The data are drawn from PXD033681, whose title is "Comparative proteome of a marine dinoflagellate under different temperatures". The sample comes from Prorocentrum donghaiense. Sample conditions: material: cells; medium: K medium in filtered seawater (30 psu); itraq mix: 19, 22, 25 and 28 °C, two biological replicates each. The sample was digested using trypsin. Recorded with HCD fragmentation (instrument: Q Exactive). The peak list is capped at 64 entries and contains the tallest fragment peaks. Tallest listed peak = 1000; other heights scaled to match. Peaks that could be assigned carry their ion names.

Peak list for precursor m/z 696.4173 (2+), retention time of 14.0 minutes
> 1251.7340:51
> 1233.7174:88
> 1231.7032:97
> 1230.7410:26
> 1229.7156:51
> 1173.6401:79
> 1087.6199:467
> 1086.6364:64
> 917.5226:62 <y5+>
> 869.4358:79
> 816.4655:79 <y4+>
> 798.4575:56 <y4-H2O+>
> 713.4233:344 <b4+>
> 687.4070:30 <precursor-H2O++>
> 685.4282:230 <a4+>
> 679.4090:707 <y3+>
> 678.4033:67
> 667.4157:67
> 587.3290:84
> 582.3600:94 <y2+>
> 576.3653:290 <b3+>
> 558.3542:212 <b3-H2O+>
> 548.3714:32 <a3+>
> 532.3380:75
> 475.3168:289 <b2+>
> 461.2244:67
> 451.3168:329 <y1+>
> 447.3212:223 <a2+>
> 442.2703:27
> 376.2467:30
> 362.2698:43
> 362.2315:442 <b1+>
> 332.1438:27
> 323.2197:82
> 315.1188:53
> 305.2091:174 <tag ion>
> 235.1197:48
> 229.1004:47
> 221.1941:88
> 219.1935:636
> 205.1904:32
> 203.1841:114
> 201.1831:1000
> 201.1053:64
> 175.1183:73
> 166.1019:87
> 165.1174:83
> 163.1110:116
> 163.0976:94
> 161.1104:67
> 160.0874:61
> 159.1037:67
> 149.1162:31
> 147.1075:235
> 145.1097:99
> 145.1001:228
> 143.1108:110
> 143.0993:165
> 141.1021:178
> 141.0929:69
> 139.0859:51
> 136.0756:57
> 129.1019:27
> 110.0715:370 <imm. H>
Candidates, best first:
1) (+304.21)-GLTHPMK(+304.21)	very strong, 99%
Modified residues: an iTRAQ 8-plex tag on the N-terminus and an iTRAQ 8-plex tag on K7; Chemical formula: C48[13C]14H106N16[15N]2O15S; Precursor mass error: -1.1 ppm; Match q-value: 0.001; From protein: Opine dehydrogenase domain-containing protein (PCOR1329_LOCUS15745, A0ABN9QYK9); Position in protein: 193-199; Measured neutral mass: 1390.820 Da; Stretches of unproven order: none